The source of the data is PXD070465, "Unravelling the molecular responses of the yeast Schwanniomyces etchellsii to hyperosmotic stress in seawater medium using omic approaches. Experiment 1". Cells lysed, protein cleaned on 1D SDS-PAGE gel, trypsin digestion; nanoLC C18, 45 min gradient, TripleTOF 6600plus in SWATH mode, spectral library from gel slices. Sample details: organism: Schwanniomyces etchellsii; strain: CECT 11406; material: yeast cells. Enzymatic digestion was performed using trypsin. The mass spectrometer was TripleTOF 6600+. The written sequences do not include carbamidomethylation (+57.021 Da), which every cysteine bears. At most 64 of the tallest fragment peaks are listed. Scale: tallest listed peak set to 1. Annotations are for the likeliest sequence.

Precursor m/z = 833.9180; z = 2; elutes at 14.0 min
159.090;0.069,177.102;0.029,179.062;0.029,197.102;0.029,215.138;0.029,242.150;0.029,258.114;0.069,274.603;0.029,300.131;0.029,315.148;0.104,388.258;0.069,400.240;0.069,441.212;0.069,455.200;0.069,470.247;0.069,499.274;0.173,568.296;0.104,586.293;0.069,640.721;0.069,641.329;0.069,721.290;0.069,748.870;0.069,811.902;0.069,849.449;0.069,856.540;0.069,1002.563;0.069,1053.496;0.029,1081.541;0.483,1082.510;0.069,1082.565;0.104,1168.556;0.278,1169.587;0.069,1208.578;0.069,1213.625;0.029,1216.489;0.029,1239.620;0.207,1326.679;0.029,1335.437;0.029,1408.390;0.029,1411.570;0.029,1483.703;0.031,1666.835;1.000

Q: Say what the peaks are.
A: 441.212 (y(3) +HER), 641.329 (y(5) +SL), 1081.541 (y(9)), 1168.556 (y(10) +S), 1239.620 (y(11) +A), 748.870 (y(13)^2 +AW), 242.150 (b(3) +IGA), 499.274 (b(5) +WA), 586.293 (b(6) +S), 568.296 (b(6)-H2O), 1666.835 (parent), 315.148 (int. GAW), 159.090 (W immonium)

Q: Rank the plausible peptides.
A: IGAWASPQSQSLHER (0.99)

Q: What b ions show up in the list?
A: b3, b5 and b6.